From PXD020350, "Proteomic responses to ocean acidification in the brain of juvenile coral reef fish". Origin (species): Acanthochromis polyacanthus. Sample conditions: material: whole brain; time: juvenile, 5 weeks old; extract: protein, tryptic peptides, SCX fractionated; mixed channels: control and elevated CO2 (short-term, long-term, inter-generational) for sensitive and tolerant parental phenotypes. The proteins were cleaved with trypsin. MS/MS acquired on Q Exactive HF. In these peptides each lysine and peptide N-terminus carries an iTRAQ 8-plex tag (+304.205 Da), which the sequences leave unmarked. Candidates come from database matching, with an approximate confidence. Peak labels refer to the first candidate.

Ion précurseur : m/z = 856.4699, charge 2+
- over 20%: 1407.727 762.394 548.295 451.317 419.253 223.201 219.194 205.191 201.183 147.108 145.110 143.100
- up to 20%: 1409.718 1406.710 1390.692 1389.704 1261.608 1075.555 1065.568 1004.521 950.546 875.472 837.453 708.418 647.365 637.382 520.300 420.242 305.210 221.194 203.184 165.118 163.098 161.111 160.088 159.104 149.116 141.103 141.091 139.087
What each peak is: y1 (451.317) | y3 (637.382) | y4 (708.418) | y5 (837.453) | y6 (950.546) | y7 (1065.568) | b1 (419.253) | b2 (548.295) | b3 (647.365) | b4 (762.394) | b5 (875.472) | b6 (1004.521) | b7 (1075.555) | b9 (1261.608) | a2 (520.300) | tag ion (305.210)
Best hit: NEVDLEAGEK
ID confidence: 0.99
Mods: only the fixed ones | Chemical formula: C59[13C]14H122N18[15N]2O26 | Precursor mass error: +0.2 ppm | Matched intensity: 38% | Cleavages seen: 8 of 9